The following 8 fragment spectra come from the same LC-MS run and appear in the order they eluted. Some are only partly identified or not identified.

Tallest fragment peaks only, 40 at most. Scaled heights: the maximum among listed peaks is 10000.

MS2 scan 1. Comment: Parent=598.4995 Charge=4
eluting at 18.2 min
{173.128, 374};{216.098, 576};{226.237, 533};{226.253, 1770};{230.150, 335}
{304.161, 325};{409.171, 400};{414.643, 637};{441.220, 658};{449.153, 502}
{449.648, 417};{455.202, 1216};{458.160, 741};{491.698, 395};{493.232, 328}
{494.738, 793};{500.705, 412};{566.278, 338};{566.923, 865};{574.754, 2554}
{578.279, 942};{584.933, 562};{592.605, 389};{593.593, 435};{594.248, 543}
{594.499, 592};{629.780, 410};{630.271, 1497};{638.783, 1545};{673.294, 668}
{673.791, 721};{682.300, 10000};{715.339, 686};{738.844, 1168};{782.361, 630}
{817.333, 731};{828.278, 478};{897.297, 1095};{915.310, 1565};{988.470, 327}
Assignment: TKS(+79.97)SDNDSISQC(+57.02)SSVHHHER
Confidence in the match: low
Alternative assignments: TKSS(+79.97)DNDSISQC(+57.02)SSVHHHER (low)
Same sequence; the site is what is uncertain.
Ions assigned for the first candidate: y11^2 (682.300), y9^2 (574.754), b8 (915.310), y10^2 (638.783), y10-NH3^2 (630.271), y11^3 (455.202), y12^2 (738.844), b8-H2O (897.297), y4 (578.279), y8^2 (494.738), b8^2 (458.160), b8-H3PO4 (817.333), y11-NH3^2 (673.791), y5 (715.339), y11-H2O^2 (673.294), y3 (441.220), b7^2 (414.643), y13^2 (782.361), precursor-NH3^4 M+1 (594.499), int(SQ) (216.098), precursor-NH3^4 (594.248), b8-H2O^2 (449.153), b7 (828.278), b8-NH3^2 (449.648), y10-H2O^2 (629.780), b8-H3PO4^2 (409.171), b2 (230.150), y8 (988.470), y2 (304.161)

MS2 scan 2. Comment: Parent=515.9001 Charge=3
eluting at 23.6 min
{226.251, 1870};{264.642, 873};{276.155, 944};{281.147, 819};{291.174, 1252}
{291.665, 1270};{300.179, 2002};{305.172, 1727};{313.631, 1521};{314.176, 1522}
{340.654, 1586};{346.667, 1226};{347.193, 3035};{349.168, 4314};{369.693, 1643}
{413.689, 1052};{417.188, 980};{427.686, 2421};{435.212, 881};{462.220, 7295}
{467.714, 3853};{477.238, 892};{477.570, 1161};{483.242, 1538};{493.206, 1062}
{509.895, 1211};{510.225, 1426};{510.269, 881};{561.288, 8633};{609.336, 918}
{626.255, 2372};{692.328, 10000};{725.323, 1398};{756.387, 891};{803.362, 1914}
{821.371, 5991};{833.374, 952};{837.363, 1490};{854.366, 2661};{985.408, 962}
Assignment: KKS(+79.97)SDVEMVDAEK
Confidence in the match: low
Alternative assignments: KKSS(+79.97)DVEMVDAEK (low)
Same sequence; the site is what is uncertain.
Ions assigned for the first candidate: y6 (692.328), y5 (561.288), y4 (462.220), y7 (821.371), y3 (347.193), b7 (854.366), b7^2 (427.686), b5 (626.255), y7-H2O (803.362), precursor-H3PO4^3 (483.242), b6-H3PO4^2 (314.176), b5^2 (313.631), precursor-NH3^3 (510.225), b6 (725.323), y6^2 (346.667), precursor-H2O^3 (509.895), b8^2 (493.206), b8 (985.408), y2 (276.155), b7-H3PO4 (756.387), b5-H3PO4^2 (264.642), y5^2 (281.147)

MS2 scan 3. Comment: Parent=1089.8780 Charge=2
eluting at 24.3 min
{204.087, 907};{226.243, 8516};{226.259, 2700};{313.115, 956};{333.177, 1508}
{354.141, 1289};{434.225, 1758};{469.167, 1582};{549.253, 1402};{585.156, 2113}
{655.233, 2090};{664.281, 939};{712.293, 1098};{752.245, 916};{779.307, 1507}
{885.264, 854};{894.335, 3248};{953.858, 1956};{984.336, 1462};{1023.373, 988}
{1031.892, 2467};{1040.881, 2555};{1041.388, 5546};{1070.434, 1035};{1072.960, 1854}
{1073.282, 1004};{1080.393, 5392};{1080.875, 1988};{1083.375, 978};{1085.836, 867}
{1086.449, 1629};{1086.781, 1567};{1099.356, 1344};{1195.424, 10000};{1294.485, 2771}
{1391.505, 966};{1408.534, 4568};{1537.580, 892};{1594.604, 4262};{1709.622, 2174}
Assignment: SSS(+79.97)GADGENVDGEDDDDTGEK
Confidence in the match: high
Alternative assignments: SS(+79.97)SGADGENVDGEDDDDTGEK (very low)
Same sequence; the site is what is uncertain.
Ions assigned for the first candidate: y11 (1195.424), precursor-H3PO4^2 M+1 (1041.388), y10 (1080.393), y13 (1408.534), y15 (1594.604), y8 (894.335), y12 (1294.485), precursor-H3PO4^2 (1040.881), y16 (1709.622), b6 (585.156), precursor-H2O^2 (1080.875), y19-H3PO4^2 (953.858), y4 (434.225), y3 (333.177), y7 (779.307), b10 (984.336), y5 (549.253), b11 (1099.356), y9 (1023.373), y13-NH3 (1391.505), y6 (664.281), y14 (1537.580), b9 (885.264)

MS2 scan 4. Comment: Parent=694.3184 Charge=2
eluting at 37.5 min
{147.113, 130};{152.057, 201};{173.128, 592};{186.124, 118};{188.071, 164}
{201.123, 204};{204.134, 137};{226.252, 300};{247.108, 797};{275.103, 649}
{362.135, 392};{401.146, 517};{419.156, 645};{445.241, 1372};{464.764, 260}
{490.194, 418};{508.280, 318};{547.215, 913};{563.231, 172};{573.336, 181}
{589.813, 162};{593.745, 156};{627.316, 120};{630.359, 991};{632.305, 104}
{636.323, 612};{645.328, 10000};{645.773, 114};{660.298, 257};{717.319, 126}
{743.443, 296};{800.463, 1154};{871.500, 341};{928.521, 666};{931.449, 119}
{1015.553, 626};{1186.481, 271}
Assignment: (+42.01)-S(+79.97)YSGAGLGKPGSGK
Confidence in the match: very high
Ions assigned: precursor-H3PO4^2 (645.328), y5 (445.241), y9 (800.463), y7 (630.359), b6-H3PO4 (547.215), y11 (928.521), b2-H3PO4 (275.103), b4-H3PO4 (419.156), y12 (1015.553), b5-H3PO4 (490.194), b3-H3PO4 (362.135), y10 (871.500), y12^2 (508.280), y8 (743.443), y11^2 (464.764), b7-H3PO4 (660.298), y6 (573.336), y13^2 (589.813), y2 (204.134), y1 (147.113), b8-H3PO4 (717.319), y2-H2O (186.124)

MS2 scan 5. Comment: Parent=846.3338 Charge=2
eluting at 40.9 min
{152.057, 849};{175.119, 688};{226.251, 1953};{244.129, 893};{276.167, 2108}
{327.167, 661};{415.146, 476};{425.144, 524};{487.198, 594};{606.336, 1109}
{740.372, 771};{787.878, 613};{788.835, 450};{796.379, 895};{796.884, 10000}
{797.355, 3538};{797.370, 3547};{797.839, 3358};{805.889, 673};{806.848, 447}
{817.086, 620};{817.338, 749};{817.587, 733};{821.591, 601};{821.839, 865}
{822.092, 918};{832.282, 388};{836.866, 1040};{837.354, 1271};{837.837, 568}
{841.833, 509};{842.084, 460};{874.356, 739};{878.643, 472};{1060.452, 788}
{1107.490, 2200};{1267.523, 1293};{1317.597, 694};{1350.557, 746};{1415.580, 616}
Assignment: KDT(+79.97)C(+57.02)PEC(+57.02)DGAGFVR
Confidence in the match: high
Ions assigned: y10 (1107.490), y11 (1267.523), y6 (606.336), b2 (244.129), y12-H3PO4 (1350.557), y1 (175.119), b3-H3PO4 (327.167), b4-H3PO4 (487.198), b3 (425.144)

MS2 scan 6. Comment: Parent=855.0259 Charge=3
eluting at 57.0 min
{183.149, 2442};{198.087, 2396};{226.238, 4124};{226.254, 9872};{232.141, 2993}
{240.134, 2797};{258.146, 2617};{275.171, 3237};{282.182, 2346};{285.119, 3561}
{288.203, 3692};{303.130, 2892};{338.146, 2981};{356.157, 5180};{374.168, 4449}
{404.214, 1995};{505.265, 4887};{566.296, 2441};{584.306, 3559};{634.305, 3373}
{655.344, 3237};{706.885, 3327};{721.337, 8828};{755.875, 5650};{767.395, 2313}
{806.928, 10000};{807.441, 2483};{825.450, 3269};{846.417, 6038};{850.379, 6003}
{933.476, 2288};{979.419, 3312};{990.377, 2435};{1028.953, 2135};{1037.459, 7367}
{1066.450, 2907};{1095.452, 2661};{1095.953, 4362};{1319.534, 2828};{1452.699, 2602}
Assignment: ASGSAPIAGLSDTSS(+79.97)DSEESETEQK
Confidence in the match: low
Alternative assignments: ASGSAPIAGLSDTS(+79.97)SDSEESETEQK (very low); ASGSAPIAGLSDT(+79.97)SSDSEESETEQK (very low); ASGSAPIAGLS(+79.97)DTSSDSEESETEQK (very low)
Same sequence; the site is what is uncertain.
Ions assigned for the first candidate: y6 (721.337), y7 (850.379), b5-H2O (356.157), y4 (505.265), b5 (374.168), y20^2 M+1 (1095.953), b4-H2O (285.119), b7 (584.306), y5 (634.305), y8 (979.419), b10 (825.450), y2 (275.171), b8 (655.344), y9 (1066.450), b4 (303.130), y20^2 (1095.452), y2-NH3 (258.146), b10-H2O (807.441), b7-H2O (566.296), y18^2 (990.377), b3-H2O (198.087), int(API) (282.182), y3 (404.214)

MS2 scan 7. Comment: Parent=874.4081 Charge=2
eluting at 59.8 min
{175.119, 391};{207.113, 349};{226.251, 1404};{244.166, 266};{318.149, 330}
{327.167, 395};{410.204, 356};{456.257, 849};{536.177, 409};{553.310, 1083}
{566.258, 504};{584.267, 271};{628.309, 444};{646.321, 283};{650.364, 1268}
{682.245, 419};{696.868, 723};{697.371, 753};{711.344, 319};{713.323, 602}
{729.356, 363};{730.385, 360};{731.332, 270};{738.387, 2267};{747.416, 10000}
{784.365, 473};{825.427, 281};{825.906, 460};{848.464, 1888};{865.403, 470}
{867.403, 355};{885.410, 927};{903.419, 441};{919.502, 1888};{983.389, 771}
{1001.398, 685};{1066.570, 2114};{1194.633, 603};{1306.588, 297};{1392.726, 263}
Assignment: SST(+79.97)PTQFATPPPPPSR
Confidence in the match: high
Ions assigned: y7 (747.416), y14-H3PO4^2 (738.387), y10 (1066.570), y8 (848.464), y9 (919.502), y6 (650.364), y5 (553.310), y4 (456.257), b9-H2O (983.389), y13^2 M+1 (697.371), y13^2 (696.868), b9 (1001.398), y11 (1194.633), precursor-H2O^2 (865.403), b9-H3PO4 (903.419), b6 (682.245), b5-H2O (536.177), int(PTQ) (327.167), y1 (175.119), y7-NH3 (730.385), int(PTQFAT) (646.321), precursor-H3PO4^2 (825.427), b6-H3PO4 (584.267), b7-H3PO4 (731.332), y13 (1392.726)

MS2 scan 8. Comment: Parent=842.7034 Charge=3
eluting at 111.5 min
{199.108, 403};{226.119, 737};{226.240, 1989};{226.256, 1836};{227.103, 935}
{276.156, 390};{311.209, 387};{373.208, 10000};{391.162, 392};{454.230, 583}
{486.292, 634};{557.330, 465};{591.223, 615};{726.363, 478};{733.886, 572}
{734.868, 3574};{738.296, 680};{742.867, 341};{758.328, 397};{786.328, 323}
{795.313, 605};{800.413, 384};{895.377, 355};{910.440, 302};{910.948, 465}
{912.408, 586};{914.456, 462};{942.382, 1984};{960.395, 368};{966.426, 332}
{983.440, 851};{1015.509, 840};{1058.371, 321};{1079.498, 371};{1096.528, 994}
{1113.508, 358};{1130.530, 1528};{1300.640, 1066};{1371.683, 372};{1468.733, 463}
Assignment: S(+79.97)SSFSMFGFPAGIDTNNEAIPEK
Confidence in the match: very low
Alternative assignments: SSSFS(+79.97)MFGFPAGIDTNNEAIPEK (very low); SSS(+79.97)FSMFGFPAGIDTNNEAIPEK (very low); SS(+79.97)SFSMFGFPAGIDTNNEAIPEK (very low)
Same sequence; the site is what is uncertain.
Ions assigned for the first candidate: y3 (373.208), y14^2 (734.868), y10 (1130.530), y12 (1300.640), int(PE) (227.103), y9 (1015.509), int(PAG) (226.119), y4 (486.292), int(PAGID) (454.230), y14-NH3^2 (726.363), y17^2 M+1 (910.948), y5 (557.330), y14 (1468.733), y8 (914.456), int(PE-CO) (199.108), b4-H3PO4 (391.162), y2 (276.156), y7 (800.413), y13 (1371.683), b9-H3PO4 (960.395), y10-NH3 (1113.508), b9 (1058.371), y17^2 (910.440)

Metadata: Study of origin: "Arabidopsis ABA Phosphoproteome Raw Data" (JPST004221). Derived from Arabidopsis thaliana. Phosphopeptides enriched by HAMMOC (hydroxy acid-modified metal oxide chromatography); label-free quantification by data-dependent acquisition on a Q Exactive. Experimental condition: strain: Col-0; genotype: wild type; material: shoot; treatment: abscisic acid (ABA); dose: 50 µM; time: 90 min; extract: phosphopeptide enrichment (HAMMOC). The digesting enzyme was trypsin. Instrument: Q Exactive; fragmentation: HCD.